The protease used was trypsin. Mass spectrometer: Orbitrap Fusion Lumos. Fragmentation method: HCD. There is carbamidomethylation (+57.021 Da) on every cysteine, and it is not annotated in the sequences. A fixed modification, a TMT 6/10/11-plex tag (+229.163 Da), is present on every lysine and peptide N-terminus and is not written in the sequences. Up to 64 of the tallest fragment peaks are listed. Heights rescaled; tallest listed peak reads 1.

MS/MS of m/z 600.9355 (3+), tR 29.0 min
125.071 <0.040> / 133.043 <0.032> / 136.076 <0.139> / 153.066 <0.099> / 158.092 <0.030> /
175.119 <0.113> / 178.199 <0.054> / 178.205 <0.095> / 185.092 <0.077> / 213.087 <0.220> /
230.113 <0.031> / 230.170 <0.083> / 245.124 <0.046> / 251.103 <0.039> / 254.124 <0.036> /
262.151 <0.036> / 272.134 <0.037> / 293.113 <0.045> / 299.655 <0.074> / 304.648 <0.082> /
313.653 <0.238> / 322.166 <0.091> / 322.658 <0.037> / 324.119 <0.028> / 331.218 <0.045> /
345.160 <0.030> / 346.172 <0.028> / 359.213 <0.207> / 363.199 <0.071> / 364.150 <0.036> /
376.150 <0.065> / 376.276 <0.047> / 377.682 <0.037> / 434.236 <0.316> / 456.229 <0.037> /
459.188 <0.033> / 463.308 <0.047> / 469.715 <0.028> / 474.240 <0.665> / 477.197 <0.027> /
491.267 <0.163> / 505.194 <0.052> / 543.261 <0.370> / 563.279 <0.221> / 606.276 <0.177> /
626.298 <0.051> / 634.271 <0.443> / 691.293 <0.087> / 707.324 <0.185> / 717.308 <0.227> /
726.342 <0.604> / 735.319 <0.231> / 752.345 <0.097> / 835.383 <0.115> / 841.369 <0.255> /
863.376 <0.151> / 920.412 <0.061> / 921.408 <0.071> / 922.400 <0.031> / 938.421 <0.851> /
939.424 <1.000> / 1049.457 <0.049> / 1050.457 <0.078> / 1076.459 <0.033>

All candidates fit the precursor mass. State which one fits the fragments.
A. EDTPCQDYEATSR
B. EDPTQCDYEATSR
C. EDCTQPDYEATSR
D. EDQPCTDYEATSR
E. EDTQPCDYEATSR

Option C. The counts of b and y ions that match are 9 for A, 9 for B, 14 for C, 9 for D and 9 for E.

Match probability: 0.99
Peak labels: y8 isotope at 939.424 | y8 at 938.421 | b2 at 474.240 | y6 at 726.342 | b3 at 634.271 | y4 at 434.236 | y7 at 841.369 | b4 at 735.319 | b4-H2O at 717.308 | y5 at 563.279 | PD internal at 213.087 | b1 at 359.213 | a4 at 707.324 | a3 at 606.276 | b5 at 863.376 | immonium Y at 136.076 | a5 at 835.383 | y1 at 175.119 | cleaved tag at 230.170 | PD-CO internal at 185.092 | y8-H2O isotope at 921.408 | y3 at 363.199 | PDY internal at 376.150 | y8-H2O at 920.412 | PDYE internal at 505.194 | y9-NH3 at 1049.457 | y2-NH3 at 245.124 | YE internal at 293.113 | a1 at 331.218 | b2-H2O at 456.229 | y2 at 262.151 | YEA internal at 364.150 | immonium C(cam) at 133.043 | TQ internal at 230.113 | y1-NH3 at 158.092 | y3-NH3 at 346.172 | y8²⁺ at 469.715